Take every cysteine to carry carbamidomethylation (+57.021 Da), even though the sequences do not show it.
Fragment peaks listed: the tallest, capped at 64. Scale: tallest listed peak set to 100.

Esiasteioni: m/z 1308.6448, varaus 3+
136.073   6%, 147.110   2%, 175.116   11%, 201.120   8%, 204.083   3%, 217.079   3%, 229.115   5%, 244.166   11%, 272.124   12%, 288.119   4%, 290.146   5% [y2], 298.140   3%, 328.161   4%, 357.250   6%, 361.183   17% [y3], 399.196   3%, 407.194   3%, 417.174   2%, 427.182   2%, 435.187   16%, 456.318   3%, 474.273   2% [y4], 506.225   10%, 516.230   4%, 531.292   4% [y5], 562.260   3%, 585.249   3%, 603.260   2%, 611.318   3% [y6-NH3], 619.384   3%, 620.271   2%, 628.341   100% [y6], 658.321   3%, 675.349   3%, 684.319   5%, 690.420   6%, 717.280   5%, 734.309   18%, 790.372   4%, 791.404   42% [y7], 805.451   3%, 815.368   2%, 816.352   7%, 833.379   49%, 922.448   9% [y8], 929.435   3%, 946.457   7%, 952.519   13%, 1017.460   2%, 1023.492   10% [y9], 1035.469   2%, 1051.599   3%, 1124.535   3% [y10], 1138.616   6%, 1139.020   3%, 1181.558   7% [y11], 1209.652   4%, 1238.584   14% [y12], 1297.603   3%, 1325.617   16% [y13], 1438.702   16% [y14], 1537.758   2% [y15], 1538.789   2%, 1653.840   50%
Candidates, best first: {"TFNSIMKCDVDIRKDLYANTVLSGGTTMYPGIADR as its M+1 isotope": "40%", "TFN[Deamidated]SIMKCDVDIRKDLYANTVLSGGTTMYPGIADR": "35%", "TFNSIMKCDVDIRKDLYAN[Deamidated]TVLSGGTTMYPGIADR": "15%"}

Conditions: The sample was sourced from Homo sapiens. Conditions of this sample: material: cell line; strain: KURAMOCHI. Fragmentation: HCD.